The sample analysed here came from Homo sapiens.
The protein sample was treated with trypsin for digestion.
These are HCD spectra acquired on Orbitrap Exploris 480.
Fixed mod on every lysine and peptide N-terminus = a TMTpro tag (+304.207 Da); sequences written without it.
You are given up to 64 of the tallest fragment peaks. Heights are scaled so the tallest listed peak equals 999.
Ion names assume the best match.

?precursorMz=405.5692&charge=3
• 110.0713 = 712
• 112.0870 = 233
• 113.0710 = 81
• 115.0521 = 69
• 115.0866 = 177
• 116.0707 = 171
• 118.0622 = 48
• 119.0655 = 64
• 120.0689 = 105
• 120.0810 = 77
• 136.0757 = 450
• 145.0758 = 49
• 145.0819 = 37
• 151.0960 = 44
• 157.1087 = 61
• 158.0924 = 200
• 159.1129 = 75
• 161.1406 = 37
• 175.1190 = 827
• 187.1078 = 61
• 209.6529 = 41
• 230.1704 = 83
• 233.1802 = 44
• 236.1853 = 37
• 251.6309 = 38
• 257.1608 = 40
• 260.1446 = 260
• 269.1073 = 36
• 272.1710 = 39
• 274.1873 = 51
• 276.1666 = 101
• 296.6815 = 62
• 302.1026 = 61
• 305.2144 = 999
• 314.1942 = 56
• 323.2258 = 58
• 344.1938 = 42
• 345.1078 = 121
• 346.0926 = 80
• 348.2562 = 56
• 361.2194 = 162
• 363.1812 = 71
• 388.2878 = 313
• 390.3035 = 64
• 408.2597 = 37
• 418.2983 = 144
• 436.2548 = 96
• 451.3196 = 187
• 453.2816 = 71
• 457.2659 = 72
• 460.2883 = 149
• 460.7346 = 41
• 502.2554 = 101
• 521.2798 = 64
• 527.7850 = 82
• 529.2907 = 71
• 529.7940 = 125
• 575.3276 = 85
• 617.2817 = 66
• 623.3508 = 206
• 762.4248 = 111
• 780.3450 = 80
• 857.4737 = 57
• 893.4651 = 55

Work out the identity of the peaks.
immonium R-NH3 = 112.0870; immonium Y = 136.0757; y1-H2O+ = 157.1087; y1-NH3+ = 158.0924; y1+ = 175.1190; y2-NH3+ = 257.1608; y2+ = 274.1873; b2++ = 296.6815; cleaved tag = 305.2144; y3-NH3+ = 344.1938; y3+ = 361.2194; a1+ = 408.2597; b1+ = 436.2548; y4+ = 460.2883; b2-NH3+ = 575.3276; y5+ = 623.3508; y6-NH3+ = 762.4248

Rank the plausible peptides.
MRYVSVR
P(correct): 99%

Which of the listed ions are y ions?
y1, y2, y3, y4 and y5.

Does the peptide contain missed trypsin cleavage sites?
1, C-terminal to R2.

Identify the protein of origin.
Activated RNA polymerase II transcriptional coactivator p15 (SUB1, P53999), residues 69 to 75.

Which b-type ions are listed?
b1 and b2.